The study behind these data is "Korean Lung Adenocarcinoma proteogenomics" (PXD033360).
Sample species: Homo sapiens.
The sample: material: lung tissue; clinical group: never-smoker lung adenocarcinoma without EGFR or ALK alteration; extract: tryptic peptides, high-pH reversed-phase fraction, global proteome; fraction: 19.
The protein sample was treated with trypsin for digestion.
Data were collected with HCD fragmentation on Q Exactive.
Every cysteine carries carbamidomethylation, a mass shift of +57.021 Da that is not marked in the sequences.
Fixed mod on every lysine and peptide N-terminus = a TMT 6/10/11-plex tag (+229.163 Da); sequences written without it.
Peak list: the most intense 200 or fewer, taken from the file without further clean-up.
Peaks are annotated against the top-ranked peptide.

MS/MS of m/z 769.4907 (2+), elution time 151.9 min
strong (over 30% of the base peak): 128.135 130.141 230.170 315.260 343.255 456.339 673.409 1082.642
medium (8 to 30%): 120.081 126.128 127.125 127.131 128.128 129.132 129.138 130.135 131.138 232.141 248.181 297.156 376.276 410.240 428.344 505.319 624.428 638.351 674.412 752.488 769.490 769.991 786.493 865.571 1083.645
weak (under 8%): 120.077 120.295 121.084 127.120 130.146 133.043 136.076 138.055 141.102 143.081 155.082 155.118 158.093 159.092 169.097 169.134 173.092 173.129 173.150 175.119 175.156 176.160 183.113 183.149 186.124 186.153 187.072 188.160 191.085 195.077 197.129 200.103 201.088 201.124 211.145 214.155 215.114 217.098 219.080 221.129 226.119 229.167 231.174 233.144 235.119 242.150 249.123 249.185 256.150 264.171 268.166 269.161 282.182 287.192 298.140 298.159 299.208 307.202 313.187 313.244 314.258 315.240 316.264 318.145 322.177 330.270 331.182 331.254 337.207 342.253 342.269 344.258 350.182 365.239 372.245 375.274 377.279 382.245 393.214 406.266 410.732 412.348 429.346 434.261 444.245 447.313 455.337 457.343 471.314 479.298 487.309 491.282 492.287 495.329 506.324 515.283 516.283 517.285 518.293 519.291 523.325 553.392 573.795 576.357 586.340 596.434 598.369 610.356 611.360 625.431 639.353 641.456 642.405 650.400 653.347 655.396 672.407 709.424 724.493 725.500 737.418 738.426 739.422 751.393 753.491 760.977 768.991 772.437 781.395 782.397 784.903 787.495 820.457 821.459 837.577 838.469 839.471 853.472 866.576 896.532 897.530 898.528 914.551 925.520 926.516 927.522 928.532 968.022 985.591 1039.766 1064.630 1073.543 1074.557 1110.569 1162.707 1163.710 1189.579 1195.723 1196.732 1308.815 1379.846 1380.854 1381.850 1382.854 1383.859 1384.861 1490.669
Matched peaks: [(376.276, "y1"), (505.319, "y2"), (576.357, "y3"), (673.409, "y4"), (786.493, "y5"), (914.551, "y6"), (985.591, "y7"), (1082.642, "y8"), (1195.723, "y9"), (598.369, "y9^2"), (343.255, "b1"), (456.339, "b2"), (553.392, "b3"), (624.428, "b4"), (752.488, "b5"), (865.571, "b6"), (1162.707, "b9"), (487.309, "y2-18"), (655.396, "y4-18"), (897.530, "y6-17"), (1064.630, "y8-18"), (315.260, "a1"), (428.344, "a2"), (596.434, "a4"), (724.493, "a5"), (837.577, "a6"), (760.977, "precursor-17^2"), (769.490, "precursor^2"), (141.102, "int PA-28"), (169.097, "int PA"), (173.092, "int AE-28"), (183.149, "int LP-28"), (200.103, "int AQ"), (201.088, "int AE"), (211.145, "int LP"), (214.155, "int QL-28"), (242.150, "int QL"), (282.182, "int LPA"), (297.156, "int PAQ"), (298.140, "int PAE"), (313.187, "int AQL"), (410.240, "int LPAQ"), (230.170, "cleaved tag"), (126.128, "reporter"), (127.120, "reporter"), (127.125, "reporter"), (127.131, "reporter"), (128.128, "reporter"), (128.135, "reporter"), (129.132, "reporter"), (129.138, "reporter"), (130.135, "reporter"), (130.141, "reporter"), (130.146, "reporter"), (131.138, "reporter"), (231.174, "cleaved tag+i"), (298.159, "int PAQ+i"), (316.264, "a1+i"), (344.258, "b1+i"), (377.279, "y1+i"), (429.346, "a2+i"), (457.343, "b2+i"), (506.324, "y2+i"), (625.431, "b4+i"), (674.412, "y4+i"), (725.500, "a5+i"), (753.491, "b5+i"), (769.991, "precursor^2+i"), (787.495, "y5+i"), (866.576, "b6+i"), (898.528, "y6-17+i"), (1083.645, "y8+i"), (1163.710, "b9+i"), (1196.732, "y9+i")]
Candidate: LLPAQLPAEK (0.99)
Mods: only the fixed ones
Calculated monoisotopic mass: 1536.9645 Da
Explained intensity: 79%
Bonds covered: 9 of 9
Precursor neutral mass: 1536.967 Da
Order taken from the database: none